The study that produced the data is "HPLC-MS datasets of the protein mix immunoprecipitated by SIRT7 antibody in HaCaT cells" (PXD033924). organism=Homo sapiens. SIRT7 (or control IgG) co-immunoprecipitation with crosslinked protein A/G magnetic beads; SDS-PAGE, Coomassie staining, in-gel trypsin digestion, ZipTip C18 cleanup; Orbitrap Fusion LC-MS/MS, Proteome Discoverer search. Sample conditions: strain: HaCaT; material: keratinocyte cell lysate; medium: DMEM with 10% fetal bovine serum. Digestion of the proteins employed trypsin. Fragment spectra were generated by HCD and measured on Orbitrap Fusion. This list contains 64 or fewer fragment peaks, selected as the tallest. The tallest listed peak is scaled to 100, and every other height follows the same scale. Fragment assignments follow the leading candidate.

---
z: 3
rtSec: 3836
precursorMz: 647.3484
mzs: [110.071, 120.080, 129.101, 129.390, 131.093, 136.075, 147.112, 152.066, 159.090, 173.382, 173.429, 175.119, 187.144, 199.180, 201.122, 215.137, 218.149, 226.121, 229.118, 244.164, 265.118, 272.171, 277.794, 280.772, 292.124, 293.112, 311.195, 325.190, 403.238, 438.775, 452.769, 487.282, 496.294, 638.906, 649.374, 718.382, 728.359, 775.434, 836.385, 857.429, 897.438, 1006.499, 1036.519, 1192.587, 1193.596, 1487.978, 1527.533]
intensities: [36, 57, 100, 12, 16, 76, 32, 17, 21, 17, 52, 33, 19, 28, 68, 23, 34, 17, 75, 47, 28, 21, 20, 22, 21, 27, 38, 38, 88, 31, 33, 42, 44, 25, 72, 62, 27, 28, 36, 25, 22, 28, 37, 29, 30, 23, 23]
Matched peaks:
- 147.112: y1
- 836.385: y7
- 1036.519: y9
- 1192.587: y11
- 649.374: b5
- 325.190: b5^2
- 403.238: b7^2
- 452.769: b8^2
- 496.294: b9^2
- 718.382: b13^2
- 129.101: y1-H2O
- 487.282: b9-H2O^2
- 110.071: imm(H)
- 1193.596: y11 iso1
Sequence: LRLEHVGVSLTDDLMNK
Confidence: confident
Monoisotopic mass: 1939.0197 Da
Explained intensity: 40%
Backbone bonds with an ion: 8 of 16
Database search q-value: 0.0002
Protein: FAST kinase domain-containing protein 5, mitochondrial (FASTKD5, Q7L8L6)
Position in protein: 616-632
Precursor neutral mass: 1939.023 Da
Residues the ladder does not order: L1-H5, T11-D13, L14-N16